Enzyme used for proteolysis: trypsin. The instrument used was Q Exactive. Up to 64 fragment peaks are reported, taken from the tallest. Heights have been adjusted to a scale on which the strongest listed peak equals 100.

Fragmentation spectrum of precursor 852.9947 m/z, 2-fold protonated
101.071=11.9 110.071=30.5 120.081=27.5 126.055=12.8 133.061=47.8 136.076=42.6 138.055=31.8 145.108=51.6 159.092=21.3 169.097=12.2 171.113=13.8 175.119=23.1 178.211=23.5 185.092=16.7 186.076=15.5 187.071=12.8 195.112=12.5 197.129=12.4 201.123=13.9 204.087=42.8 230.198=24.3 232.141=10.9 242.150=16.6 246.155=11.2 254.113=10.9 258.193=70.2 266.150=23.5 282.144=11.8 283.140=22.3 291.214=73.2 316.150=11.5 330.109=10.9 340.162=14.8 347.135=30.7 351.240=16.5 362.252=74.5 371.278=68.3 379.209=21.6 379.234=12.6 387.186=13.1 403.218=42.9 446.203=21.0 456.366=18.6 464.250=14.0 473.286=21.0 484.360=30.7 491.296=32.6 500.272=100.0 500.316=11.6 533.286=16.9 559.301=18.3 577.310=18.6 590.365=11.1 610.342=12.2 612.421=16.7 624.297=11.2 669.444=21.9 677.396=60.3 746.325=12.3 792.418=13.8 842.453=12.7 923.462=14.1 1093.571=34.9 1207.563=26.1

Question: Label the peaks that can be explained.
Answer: 101.07 -> imm(Q); 145.11 -> intact tag; 230.20 -> a1; 258.19 -> b1; 291.21 -> y1; 316.15 -> internal-SVE; 362.25 -> y2; 371.28 -> b2; 387.19 -> internal-SVEA; 456.37 -> a3; 473.29 -> y3-18; 484.36 -> b3; 491.30 -> y3; 590.37 -> y4; 612.42 -> b4; 669.44 -> b5; 677.40 -> y5; 792.42 -> y6; 923.46 -> y7; 1093.57 -> y9

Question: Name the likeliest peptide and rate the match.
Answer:
* (itraq4)-LLLQGLMDSVEAK(itraq4)	0.99

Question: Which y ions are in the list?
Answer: y1, y2, y3, y4, y5, y6, y7 and y9.

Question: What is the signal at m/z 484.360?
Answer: The identity of the m/z 484.360 peak is b3: the first 3 residues (LLL), charge 1+.